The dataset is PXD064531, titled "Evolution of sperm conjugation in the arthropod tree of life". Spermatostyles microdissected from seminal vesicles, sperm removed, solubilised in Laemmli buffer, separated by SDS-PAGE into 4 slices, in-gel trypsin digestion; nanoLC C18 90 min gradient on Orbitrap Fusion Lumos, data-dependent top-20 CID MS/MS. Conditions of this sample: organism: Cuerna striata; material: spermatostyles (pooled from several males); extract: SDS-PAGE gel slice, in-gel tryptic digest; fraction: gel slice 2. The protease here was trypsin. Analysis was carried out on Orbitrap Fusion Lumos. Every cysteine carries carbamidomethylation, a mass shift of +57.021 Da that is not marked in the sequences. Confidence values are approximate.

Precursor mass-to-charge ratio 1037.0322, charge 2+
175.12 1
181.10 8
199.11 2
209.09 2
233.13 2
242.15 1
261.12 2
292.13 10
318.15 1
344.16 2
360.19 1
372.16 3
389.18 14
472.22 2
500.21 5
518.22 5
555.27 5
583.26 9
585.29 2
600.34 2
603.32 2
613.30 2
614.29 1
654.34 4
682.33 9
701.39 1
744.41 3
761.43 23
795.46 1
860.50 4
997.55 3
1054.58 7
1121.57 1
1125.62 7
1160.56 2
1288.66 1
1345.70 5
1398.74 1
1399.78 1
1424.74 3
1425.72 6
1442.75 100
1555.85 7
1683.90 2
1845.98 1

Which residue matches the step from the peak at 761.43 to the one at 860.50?
The separation is 99.07, consistent with valine (V) at residue mass 99.07.

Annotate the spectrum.
y1 +R (175.12), y6 (761.43), y7 +V (860.50), y8 +H (997.55), y9 +G (1054.58), y10 +A (1125.62), y11 +Y (1288.66), y12 +G (1345.70), y13 +P (1442.75), y14 +I (1555.85), y15 +Q (1683.90), b4 (518.22), y6-NH3 (744.41), y13-H2O (1424.74), y13-NH3 (1425.72), b2-H2O (209.09), b3-H2O (372.16), b4-H2O (500.21), b5-H2O (613.30), b5-NH3 (614.29), a2 (199.11), PY-CO internal (233.13), QI internal (242.15), PY internal (261.12), YQ internal (292.13), PGY internal (318.15), PYQ internal (389.18), PGYAGH internal (583.26)

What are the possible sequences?
EPYQIPGYAGHVPTLQFR
Confidence in the match: 99%

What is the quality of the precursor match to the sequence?
The theoretical value, m/z 1037.0313, yields a relative error of +0.9 ppm.

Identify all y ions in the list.
y1, y6, y7, y8, y9, y10, y11, y12, y13, y14 and y15.